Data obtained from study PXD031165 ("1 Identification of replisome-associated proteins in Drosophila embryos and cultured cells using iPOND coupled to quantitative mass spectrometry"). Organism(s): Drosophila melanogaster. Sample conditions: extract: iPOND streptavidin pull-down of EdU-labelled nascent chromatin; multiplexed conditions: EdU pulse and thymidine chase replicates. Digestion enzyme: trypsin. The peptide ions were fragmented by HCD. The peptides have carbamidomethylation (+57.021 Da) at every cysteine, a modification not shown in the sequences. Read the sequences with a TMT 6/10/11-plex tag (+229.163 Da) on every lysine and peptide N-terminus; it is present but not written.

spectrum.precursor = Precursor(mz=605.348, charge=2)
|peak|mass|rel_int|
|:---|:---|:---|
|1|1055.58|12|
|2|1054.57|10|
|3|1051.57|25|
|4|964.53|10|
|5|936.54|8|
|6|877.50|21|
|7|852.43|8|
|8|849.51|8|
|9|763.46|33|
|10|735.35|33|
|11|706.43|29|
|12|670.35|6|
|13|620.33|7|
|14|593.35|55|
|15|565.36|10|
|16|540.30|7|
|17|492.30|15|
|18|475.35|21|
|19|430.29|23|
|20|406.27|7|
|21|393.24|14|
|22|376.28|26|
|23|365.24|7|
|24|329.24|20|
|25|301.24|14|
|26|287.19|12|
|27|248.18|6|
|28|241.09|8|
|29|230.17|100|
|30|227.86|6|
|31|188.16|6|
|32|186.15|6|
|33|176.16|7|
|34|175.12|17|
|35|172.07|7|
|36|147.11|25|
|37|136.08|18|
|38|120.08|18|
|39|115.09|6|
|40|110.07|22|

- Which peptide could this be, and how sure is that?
  GFGEDVK
Reliability: near certain
Competing matches: none close

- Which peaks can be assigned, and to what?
  376.28 → y1
475.35 → y2
287.19 → b1
620.33 → b4
735.35 → b5
406.27 → a2
120.08 → immonium F
230.17 → tag ion

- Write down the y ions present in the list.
  y1 and y2.

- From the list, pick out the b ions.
  b1, b4 and b5.